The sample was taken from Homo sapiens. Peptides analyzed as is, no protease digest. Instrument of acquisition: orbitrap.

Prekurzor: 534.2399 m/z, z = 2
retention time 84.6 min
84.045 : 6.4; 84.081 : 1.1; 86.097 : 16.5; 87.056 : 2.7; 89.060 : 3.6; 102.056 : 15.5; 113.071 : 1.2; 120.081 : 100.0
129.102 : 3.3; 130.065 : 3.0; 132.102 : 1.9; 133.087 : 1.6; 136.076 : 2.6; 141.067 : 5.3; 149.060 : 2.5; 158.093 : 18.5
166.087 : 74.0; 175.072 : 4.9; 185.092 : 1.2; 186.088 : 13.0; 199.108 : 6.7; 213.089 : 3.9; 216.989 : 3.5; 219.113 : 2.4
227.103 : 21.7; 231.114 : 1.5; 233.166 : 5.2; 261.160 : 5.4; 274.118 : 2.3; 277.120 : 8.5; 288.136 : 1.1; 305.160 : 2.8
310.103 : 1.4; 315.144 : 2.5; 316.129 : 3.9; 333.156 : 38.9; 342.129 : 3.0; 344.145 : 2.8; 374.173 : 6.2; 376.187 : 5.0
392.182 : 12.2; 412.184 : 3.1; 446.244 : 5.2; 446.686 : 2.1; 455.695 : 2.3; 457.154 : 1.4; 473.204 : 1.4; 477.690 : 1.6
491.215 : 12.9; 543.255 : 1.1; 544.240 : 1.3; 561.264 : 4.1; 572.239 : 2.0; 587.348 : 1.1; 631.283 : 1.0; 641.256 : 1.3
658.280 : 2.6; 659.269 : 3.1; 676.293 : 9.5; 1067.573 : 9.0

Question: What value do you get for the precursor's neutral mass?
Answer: 1066.465 Da; that is (m/z − 1.00728) times 2.

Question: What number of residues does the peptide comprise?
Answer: Peptide length = 9 residues.

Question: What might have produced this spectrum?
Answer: NAFLDDPEF
Est. probability: 99%
Also possible: none

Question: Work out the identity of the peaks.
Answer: 166.09 y1, 392.18 y3, 186.09 b2, 333.16 b3, 446.24 b4, 561.26 b5, 676.29 b6, 277.12 y2-H2O, 374.17 y3-H2O, 315.14 b3-H2O, 316.13 b3-NH3, 543.26 b5-H2O, 544.24 b5-NH3, 658.28 b6-H2O, 659.27 b6-NH3, 87.06 a1, 158.09 a2, 305.16 a3, 185.09 int DP-CO, 199.11 int PE-CO, 213.09 int DP, 219.11 int AF, 227.10 int PE, 233.17 int FL-CO, 261.16 int FL, 342.13 int DPE, 344.15 int LDD, 376.19 int FLD, 457.15 int DDPE, 491.22 int FLDD, 84.05 immonium E-H2O, 86.10 immonium L/I, 102.06 immonium E, 120.08 immonium F

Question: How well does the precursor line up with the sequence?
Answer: Theoretical m/z = 534.2376, thus error = +4.2 ppm.